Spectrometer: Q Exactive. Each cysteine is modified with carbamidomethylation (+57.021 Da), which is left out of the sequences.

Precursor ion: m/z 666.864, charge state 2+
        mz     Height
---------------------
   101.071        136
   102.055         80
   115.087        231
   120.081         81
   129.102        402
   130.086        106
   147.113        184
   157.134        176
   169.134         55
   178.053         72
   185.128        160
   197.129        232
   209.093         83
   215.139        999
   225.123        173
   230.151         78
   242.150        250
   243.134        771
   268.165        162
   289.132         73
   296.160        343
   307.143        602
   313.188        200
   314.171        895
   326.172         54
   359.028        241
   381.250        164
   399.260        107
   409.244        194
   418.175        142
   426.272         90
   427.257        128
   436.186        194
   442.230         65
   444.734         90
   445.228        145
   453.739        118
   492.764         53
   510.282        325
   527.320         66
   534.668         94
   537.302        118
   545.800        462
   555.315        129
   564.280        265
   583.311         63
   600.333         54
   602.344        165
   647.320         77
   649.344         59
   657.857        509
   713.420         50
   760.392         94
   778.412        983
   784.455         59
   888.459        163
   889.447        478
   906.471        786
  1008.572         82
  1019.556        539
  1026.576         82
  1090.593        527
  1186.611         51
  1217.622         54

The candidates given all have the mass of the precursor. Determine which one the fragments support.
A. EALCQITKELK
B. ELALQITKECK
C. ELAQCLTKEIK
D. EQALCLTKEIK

B fits best.

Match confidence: confident
Peaks accounted for: 215.139 is a2, 778.412 is y6, 314.171 is b3, 906.471 is y7, 243.134 is b2, 307.143 is y2, 1019.556 is y8, 1090.593 is y9, 657.857 is p-H2O^2+, 889.447 is y7-NH3, 545.800 is y9^2+, 129.102 is y1-H2O, 296.160 is b3-H2O, 510.282 is y8^2+, 564.280 is y4, 242.150 is internal-LQ, 313.188 is internal-ALQ, 436.186 is y3, 409.244 is b4-H2O, 147.113 is y1, 157.134 is internal-LA-CO, 225.123 is b2-H2O, 602.344 is y10^2+, 888.459 is y7-H2O, 185.128 is internal-LA, 445.228 is y7-NH3^2+, 418.175 is y3-H2O, 101.071 is Q immonium, 555.315 is b5, 427.257 is b4, 537.302 is b5-H2O, 453.739 is y7^2+, 399.260 is a4, 130.086 is y1-NH3, 426.272 is internal-LALQ, 444.734 is y7-H2O^2+, 1008.572 is b9-H2O, 1026.576 is b9, 102.055 is a1, 230.151 is internal-TK, 647.320 is y5-H2O, 289.132 is y2-H2O, 527.320 is a5, 1186.611 is b10